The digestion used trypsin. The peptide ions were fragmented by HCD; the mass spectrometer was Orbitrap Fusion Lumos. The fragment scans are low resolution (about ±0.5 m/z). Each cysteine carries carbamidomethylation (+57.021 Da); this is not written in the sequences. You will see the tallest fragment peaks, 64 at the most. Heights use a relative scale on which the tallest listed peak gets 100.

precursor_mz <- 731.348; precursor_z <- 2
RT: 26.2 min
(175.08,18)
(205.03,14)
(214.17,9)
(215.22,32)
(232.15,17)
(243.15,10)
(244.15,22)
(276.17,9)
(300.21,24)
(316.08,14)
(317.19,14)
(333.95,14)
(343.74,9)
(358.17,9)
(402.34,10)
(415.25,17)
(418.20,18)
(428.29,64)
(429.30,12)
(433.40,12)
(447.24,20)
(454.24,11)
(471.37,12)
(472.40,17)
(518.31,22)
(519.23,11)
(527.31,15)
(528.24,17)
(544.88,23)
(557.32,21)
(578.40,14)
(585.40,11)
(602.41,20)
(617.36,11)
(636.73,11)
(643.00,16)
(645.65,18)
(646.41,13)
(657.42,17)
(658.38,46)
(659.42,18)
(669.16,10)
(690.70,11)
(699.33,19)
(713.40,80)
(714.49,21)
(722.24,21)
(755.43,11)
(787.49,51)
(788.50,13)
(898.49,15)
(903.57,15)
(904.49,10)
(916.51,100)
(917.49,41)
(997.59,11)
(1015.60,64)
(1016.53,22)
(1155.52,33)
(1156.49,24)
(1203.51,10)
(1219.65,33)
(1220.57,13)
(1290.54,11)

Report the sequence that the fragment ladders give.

Precursor record: m/z 731.348 | charge 2+ | neutral mass 1460.681 Da.

The y ions, taken from the C-terminus, build up from water plus a proton (19.018):
y1 175.08: +156.06 = R
y2 232.15: +57.07 = G
y4 428.29: +196.14 = possibly P + V
y5 557.32: +129.03 = E
y6 658.38: +101.06 = T
y7 787.49: +129.11 = E
y8 916.51: +129.02 = E
y9 1015.60: +99.09 = V
y11 1219.65: +204.05 = possibly F + G, or G + M(+15.99)
From the end of the y ladder to the whole peptide (MH+): 242.04 = possibly E + L/I, or K/Q + N

b ladder (N-terminus first), start = proton (1.007):
b2 243.15: +242.14 = possibly E + L/I, or K/Q + N
b3 300.21: +57.06 = G
b4 447.24: +147.03 = tentatively F, or M(+15.99)

These steps get as far as <242.14>G<147.03>VEETE<196.14>GR, leaving the gaps open.

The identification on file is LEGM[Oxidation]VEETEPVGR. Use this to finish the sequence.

The gap of 242.14 is LE, calculated 242.127.
The gap of 147.03 is M[Oxidation], calculated 147.035.
The gap of 196.14 is PV, calculated 196.121.
Its calculated mass is 1460.682 Da, and the precursor gives 1460.681.

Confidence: 99%
Peak annotations: 916.51: y8, 1015.60: y9, 428.29: y4, 787.49: y7, 658.38: y6, 917.49: y8+i, 1219.65: y11, 215.22: a2, 300.21: b3, 1016.53: y9+i, 518.31: a5, 722.24: precursor-H2O(2+), 557.32: y5, 447.24: b4, 659.42: y6+i, 175.08: y1, 657.42: b6-H2O, 528.24: b5-H2O, 232.15: y2, 898.49: y8-H2O, 1220.57: y11+i, 788.50: y7+i, 997.59: y9-H2O, 243.15: b2, 214.17: y2-H2O